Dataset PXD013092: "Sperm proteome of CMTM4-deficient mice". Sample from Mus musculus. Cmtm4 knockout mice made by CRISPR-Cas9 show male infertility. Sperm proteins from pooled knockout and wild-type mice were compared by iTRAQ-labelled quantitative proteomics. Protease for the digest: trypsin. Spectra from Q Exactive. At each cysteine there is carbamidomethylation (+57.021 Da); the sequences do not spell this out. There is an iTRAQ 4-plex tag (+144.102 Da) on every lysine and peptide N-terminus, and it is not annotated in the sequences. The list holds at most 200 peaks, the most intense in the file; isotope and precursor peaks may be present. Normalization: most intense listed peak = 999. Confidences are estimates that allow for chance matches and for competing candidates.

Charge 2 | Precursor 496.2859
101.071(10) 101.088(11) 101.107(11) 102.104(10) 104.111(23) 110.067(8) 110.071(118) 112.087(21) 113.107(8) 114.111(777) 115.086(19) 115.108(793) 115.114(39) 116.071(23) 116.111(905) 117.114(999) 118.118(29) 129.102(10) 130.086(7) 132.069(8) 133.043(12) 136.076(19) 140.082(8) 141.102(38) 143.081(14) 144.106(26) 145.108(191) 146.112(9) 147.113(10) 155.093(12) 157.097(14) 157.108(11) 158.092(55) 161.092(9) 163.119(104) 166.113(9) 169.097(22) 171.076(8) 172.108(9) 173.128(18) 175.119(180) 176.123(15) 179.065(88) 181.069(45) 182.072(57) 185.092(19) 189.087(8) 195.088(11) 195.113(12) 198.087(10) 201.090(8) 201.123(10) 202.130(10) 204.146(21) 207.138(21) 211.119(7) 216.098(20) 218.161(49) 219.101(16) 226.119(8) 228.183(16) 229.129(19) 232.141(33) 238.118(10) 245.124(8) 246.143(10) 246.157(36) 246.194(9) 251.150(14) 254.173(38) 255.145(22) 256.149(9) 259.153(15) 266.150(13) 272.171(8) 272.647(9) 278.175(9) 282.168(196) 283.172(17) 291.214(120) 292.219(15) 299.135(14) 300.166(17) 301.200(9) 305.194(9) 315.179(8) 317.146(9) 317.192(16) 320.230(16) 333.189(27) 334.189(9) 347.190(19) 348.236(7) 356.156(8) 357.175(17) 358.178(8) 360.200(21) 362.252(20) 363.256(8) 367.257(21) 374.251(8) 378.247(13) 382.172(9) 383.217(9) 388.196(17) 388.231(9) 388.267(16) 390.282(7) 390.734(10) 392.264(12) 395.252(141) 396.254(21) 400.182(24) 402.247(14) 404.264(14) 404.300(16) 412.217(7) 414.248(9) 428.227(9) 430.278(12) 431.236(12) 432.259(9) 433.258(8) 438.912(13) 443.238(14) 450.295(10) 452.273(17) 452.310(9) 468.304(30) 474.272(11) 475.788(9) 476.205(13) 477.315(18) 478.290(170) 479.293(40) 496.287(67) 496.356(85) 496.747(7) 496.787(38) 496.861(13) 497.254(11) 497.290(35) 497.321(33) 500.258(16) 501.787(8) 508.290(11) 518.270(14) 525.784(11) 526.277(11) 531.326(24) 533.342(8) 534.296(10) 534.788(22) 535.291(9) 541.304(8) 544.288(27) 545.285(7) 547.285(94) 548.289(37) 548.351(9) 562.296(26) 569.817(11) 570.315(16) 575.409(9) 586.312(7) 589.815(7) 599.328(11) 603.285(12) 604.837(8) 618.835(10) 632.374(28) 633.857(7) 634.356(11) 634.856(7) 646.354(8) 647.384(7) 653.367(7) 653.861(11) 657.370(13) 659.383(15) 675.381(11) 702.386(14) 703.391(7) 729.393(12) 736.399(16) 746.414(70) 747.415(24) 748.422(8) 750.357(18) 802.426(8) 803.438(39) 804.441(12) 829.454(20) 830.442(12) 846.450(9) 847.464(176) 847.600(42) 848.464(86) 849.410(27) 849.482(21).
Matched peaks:
m/z 175.119: y1 +R
m/z 317.192: y3 +AA
m/z 430.278: y4 +I
m/z 531.326: y5 +T
m/z 632.374: y6 +T
m/z 246.157: b1 +T
m/z 360.200: b2 +N
m/z 562.296: b4 +TT
m/z 675.381: b5 +I
m/z 746.414: b6 +A
m/z 157.108: y1-18
m/z 158.092: y1-17
m/z 229.129: y2-17
m/z 300.166: y3-17
m/z 443.238: b3-18
m/z 544.288: b4-18
m/z 657.370: b5-18
m/z 729.393: b6-17
m/z 218.161: a1
m/z 647.384: a5
m/z 496.287: p^2
m/z 112.087: immonium R-17
m/z 145.108: whole tag
m/z 114.111: reporter
m/z 115.108: reporter
m/z 115.114: reporter
m/z 116.111: reporter
m/z 117.114: reporter
m/z 118.118: reporter+i
m/z 146.112: whole tag+i
m/z 176.123: y1+i
m/z 496.787: p^2+i
m/z 497.290: p^2+2i
m/z 747.415: b6+i
m/z 748.422: b6+2i
Possible identities: {"TNTTIAAR": "high, 99%"}
Molecular formula: C38[13C]3H74N13[15N]O14
Error: -0.8 ppm
Intensity explained: 56%
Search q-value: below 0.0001
From protein: IQ domain-containing protein N (Iqcn, A0A1D5RMD1)
Organism: Mus musculus
Measured neutral mass: 990.557 Da
Order not fixed by the main ion series: none